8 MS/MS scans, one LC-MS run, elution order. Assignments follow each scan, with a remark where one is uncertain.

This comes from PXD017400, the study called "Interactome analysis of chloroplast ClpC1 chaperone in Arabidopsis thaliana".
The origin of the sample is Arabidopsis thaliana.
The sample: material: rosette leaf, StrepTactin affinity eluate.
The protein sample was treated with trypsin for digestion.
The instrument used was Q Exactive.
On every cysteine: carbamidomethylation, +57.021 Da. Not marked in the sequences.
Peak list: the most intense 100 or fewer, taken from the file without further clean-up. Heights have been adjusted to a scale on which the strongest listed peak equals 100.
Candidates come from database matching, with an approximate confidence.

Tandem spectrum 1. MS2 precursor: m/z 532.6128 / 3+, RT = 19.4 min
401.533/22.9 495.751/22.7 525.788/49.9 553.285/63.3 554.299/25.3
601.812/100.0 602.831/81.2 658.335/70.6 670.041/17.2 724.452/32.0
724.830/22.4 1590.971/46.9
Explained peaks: 724.452 (y6) | 525.788 (y10++) | 554.299 (y11++ +G) | 602.831 (y12++ +P) | 658.335 (y13-H2O++)
Proposed sequence: YVEPGPGGDPIRNPK, probable, 90%
Monoisotopic mass: 1594.8104 Da | Error: +3.9 ppm | Backbone bonds with an ion: 4 of 14 | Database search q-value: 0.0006

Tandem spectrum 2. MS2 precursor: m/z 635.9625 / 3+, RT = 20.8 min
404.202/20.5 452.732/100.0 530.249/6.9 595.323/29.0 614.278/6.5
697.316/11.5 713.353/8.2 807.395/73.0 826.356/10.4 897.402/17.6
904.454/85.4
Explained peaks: 807.395 (y7) | 404.202 (y7++) | 697.316 (y12++) | 614.278 (b5)
Proposed sequence: YYSVTNEIEGAIEMMR, possible, 60%

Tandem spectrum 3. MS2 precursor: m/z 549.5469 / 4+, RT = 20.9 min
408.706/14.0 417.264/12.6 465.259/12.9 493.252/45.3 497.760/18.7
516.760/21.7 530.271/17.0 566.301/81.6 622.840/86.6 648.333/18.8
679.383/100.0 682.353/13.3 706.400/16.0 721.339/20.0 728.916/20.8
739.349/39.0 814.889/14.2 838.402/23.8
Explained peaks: 417.264 (y3 +NKR) | 516.760 (y8++) | 566.301 (y9++ +V) | 622.840 (y10++ +L) | 679.383 (y11++ +L) | 728.916 (y12++ +V) | 739.349 (b7) | 838.402 (b8 +V) | 721.339 (b7-H2O)
Proposed sequence: HLGDTSQVLLVTNDRENKR, probable, 90%
Monoisotopic mass: 2194.1454 Da | Error: +5.9 ppm | Backbone bonds with an ion: 6 of 18 | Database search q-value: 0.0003

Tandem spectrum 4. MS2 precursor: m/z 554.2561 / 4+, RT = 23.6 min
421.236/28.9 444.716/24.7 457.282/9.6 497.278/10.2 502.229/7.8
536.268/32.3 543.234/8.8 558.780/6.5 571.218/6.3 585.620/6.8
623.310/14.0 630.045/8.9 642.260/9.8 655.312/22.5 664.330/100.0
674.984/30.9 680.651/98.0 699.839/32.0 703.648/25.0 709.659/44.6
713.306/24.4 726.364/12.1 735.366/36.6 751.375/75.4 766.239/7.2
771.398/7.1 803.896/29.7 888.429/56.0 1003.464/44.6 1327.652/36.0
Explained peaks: 664.330 (y5) | 751.375 (y6 +S) | 888.429 (y7 +H) | 444.716 (y7++) | 1003.464 (y8 +D) | 502.229 (y8++) | 558.780 (y9++ +I) | 1327.652 (y11 +PN) | 699.839 (y12++ +A) | 735.366 (y13++ +A) | 803.896 (y14++ +H) | 536.268 (y14+++) | 623.310 (y16+++ +NF) | 680.651 (y18+++ +GD) | 709.659 (y19+++ +S) | 655.312 (y11-H2O++) | 726.364 (y13-H2O++)
Proposed sequence: SSGDNFHAAPNIDHSQDFVR, confident, 99%
Monoisotopic mass: 2212.9886 Da | Error: +3.0 ppm | Backbone bonds with an ion: 12 of 19 | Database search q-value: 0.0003

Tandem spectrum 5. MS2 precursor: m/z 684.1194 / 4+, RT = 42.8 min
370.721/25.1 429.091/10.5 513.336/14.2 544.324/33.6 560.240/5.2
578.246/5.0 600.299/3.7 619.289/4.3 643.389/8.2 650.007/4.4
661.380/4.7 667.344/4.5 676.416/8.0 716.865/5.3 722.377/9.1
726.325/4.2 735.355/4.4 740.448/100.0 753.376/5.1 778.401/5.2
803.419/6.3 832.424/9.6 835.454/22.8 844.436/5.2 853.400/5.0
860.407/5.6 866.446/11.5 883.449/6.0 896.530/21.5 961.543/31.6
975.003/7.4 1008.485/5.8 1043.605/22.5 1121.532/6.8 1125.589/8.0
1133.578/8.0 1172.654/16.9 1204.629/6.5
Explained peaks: 544.324 (y4) | 643.389 (y5 +V) | 740.448 (y6 +P) | 370.721 (y6++) | 896.530 (y8 +GV) | 1043.605 (y9 +F) | 1172.654 (y10 +E) | 835.454 (y21+++) | 860.407 (b7-NH3)
Proposed sequence: QTPFQQFKEEVAKEFGVPVQLQR, probable, 90%
Monoisotopic mass: 2732.4286 Da | Error: +7.3 ppm | Backbone bonds with an ion: 7 of 22 | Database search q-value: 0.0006

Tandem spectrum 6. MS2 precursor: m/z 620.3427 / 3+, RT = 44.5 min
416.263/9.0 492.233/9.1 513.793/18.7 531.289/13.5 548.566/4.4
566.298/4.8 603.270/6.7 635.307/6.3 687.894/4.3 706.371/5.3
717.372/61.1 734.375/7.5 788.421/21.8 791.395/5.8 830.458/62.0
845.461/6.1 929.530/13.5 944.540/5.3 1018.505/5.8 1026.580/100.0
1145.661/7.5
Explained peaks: 416.263 (y3 +QLR) | 531.289 (y4 +D) | 717.372 (y5 +W) | 830.458 (y6 +L) | 929.530 (y7 +V) | 1026.580 (y8 +P) | 513.793 (y8++) | 635.307 (b6) | 734.375 (b7 +V)
Proposed sequence: IFSTEGVVPVLWDQLR, confident, 99%
Monoisotopic mass: 1857.9989 Da | Error: +4.0 ppm | Backbone bonds with an ion: 8 of 15 | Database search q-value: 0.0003

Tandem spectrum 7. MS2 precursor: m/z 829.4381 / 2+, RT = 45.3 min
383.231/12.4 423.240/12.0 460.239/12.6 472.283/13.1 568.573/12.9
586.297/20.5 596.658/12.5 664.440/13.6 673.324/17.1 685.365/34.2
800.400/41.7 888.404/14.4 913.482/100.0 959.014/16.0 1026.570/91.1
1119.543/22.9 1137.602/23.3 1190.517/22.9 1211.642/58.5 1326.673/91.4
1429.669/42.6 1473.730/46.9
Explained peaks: 423.240 (y3 +FTR) | 586.297 (y4 +Y) | 685.365 (y5 +V) | 800.400 (y6 +D) | 913.482 (y7 +L) | 1026.570 (y8 +L) | 1211.642 (y10 +GQ) | 1326.673 (y11 +D) | 1473.730 (y12 +F) | 1137.602 (y9-NH3)
Proposed sequence: ALFDGQLLDVYFTR, confident, 99%
Monoisotopic mass: 1656.8512 Da | Error: +6.3 ppm | Backbone bonds with an ion: 9 of 13 | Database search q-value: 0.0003

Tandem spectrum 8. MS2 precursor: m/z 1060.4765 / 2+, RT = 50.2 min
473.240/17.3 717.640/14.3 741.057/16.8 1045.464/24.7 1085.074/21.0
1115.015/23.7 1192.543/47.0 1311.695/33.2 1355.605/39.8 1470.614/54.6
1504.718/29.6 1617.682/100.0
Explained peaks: 1045.464 (y9) | 1192.543 (y10 +F) | 1355.605 (y11 +Y) | 1470.614 (y12 +D) | 1617.682 (y13 +F) | 473.240 (int PLFD)
Proposed sequence: YEPLFDYFSDFSSEAFR, probable, 90%
Monoisotopic mass: 2118.9211 Da | Error: +8.2 ppm | Backbone bonds with an ion: 5 of 16 | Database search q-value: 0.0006